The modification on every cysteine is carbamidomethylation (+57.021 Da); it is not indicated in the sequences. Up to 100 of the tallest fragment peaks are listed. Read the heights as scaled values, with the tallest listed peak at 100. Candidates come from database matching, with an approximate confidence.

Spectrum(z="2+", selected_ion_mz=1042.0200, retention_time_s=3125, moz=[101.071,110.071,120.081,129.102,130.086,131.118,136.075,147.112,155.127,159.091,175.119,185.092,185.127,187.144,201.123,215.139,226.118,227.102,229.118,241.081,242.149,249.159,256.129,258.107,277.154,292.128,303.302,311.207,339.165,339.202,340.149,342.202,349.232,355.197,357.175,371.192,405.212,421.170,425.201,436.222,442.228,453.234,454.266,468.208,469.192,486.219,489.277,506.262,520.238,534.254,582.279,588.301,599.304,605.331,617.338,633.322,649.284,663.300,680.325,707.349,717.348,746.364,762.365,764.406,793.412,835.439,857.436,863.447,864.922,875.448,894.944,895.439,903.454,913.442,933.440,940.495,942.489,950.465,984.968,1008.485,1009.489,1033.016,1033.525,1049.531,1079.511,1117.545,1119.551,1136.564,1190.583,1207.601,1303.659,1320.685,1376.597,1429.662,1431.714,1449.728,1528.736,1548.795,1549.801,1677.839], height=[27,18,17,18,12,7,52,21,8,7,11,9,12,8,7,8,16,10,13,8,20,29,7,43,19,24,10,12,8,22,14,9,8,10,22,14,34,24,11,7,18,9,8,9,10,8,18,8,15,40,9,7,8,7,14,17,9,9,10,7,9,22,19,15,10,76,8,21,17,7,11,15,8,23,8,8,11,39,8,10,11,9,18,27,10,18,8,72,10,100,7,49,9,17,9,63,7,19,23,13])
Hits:
  LYQEVEIASVDAFQGREK as its M+1 isotope (90%)
PTMs: none
Formula: C92H144N24O31
Calculated monoisotopic mass: 2081.0429 Da
Intensity explained: 66%
Source protein: Regulator of nonsense transcripts 1 (UPF1, Q92900)
Species: Homo sapiens
Neutral mass: 2082.025 Da (M+1 peak)
Stretches of unproven order: L1-Y2, G15-E17
Peaks accounted for: [(101.071, "imm. Q"), (120.081, "imm. F"), (129.102, "y1-H2O"), (130.086, "y1-NH3"), (136.075, "imm. Y"), (147.112, "y1"), (185.127, "int. IA"), (201.123, "int. EV-CO"), (229.118, "int. EV"), (249.159, "a2"), (258.107, "int. QE"), (277.154, "b2"), (292.128, "int. YQ"), (339.165, "int. QEV-H2O"), (342.202, "int. VEI"), (357.175, "int. QEV"), (405.212, "b3"), (421.170, "int. YQE"), (486.219, "int. QEVE"), (489.277, "y4"), (506.262, "a4"), (520.238, "int. YQEV"), (534.254, "b4"), (605.331, "a5"), (617.338, "y5"), (633.322, "b5"), (762.365, "b6"), (764.406, "y6"), (835.439, "y7"), (857.436, "b7-H2O"), (875.448, "b7"), (894.944, "b16-H2O 2+"), (895.439, "b16-NH3 2+"), (903.454, "y16 2+"), (933.440, "y8-NH3"), (950.465, "y8"), (1033.016, "precursor-NH3 2+"), (1033.525, "b9"), (1049.531, "y9"), (1136.564, "y10"), (1190.583, "y11-NH3"), (1207.601, "y11"), (1303.659, "y12-NH3"), (1320.685, "y12"), (1431.714, "y13-H2O"), (1449.728, "y13"), (1548.795, "y14"), (1549.801, "y14 M+1"), (1677.839, "y15")]

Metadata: The sample originates from Homo sapiens. Sample conditions: strain: HEK293; material: cells; extract: total proteome; method: SILAC labelling; fraction: 11. Digested with trypsin. The data were collected using HCD fragmentation.